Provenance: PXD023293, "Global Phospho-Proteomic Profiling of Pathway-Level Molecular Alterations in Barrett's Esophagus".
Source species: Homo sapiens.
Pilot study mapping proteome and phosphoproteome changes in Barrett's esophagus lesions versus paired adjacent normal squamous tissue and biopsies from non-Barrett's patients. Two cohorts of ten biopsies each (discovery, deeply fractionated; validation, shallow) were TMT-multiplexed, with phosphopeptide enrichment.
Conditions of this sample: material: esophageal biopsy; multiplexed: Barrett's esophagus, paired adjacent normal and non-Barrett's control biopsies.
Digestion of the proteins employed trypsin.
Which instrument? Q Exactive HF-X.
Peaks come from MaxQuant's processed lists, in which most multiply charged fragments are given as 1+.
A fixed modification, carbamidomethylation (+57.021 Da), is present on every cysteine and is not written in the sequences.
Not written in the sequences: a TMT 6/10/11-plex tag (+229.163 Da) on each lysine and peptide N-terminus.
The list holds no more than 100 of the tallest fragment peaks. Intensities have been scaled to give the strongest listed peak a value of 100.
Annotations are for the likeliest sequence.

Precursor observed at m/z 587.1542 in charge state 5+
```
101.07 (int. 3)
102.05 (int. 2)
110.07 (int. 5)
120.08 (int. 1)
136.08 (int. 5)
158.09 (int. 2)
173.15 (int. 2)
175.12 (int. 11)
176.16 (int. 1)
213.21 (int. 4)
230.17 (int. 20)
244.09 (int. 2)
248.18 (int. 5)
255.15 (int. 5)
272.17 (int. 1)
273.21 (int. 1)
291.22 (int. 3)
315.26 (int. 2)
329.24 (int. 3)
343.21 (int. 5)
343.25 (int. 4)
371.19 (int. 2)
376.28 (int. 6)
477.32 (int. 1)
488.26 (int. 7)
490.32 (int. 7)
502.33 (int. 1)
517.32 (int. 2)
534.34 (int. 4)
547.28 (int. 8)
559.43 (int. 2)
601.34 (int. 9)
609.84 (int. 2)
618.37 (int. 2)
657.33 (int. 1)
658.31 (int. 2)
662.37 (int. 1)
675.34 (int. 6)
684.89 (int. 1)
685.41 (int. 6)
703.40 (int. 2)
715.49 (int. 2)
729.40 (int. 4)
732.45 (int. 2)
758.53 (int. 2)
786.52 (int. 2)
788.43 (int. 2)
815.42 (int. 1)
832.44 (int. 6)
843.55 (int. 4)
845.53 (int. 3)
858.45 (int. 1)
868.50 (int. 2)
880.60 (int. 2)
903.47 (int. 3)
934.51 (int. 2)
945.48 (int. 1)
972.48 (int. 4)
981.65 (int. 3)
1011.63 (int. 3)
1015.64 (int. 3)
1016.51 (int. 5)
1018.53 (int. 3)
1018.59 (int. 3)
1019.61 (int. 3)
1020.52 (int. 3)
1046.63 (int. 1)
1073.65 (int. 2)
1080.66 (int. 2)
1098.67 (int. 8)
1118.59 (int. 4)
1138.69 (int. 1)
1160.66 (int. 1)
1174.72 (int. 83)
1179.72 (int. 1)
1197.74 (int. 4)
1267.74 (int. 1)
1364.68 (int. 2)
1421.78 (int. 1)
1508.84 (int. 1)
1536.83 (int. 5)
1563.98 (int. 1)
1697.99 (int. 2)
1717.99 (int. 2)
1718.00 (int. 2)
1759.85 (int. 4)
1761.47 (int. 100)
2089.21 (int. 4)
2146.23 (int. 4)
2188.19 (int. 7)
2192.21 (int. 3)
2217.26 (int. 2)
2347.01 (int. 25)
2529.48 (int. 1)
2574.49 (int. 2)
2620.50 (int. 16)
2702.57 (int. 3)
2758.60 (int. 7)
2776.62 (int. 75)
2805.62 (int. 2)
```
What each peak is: 101.07 immonium Q | 102.05 immonium E | 120.08 immonium F | 230.17 cleaved tag | 376.28 y1 | 559.43 a1 | 684.89 y7^2 | 715.49 b2 | 758.53 a3 | 786.52 b3 | 843.55 b4 | 880.60 y3 | 1011.63 b6 | 1080.66 b7-H2O | 1098.67 b7 | 1138.69 y5 | 1179.72 b8-H2O | 1197.74 b8 | 1267.74 y6 | 1563.98 b11 | 1717.99 y10-NH3 | 2089.21 y14 | 2146.23 y15 | 2217.26 y16
Match: KQAGPASVPLRTEEEFKK (highly likely)
PTMs: only the fixed ones
Theoretical neutral mass: 2930.7365 Da
Precursor error: -0.6 ppm
Matched intensity: 13%
Backbone bonds with an ion: 11 of 17
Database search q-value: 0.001
Protein match: Protein disulfide-isomerase A3 (PDIA3, P30101)
Residues: 130-147
Organism: Homo sapiens
Neutral mass: 2930.735 Da
Residues the ladder does not order: K1-Q2, P5-A6, P9-R11, F16-K17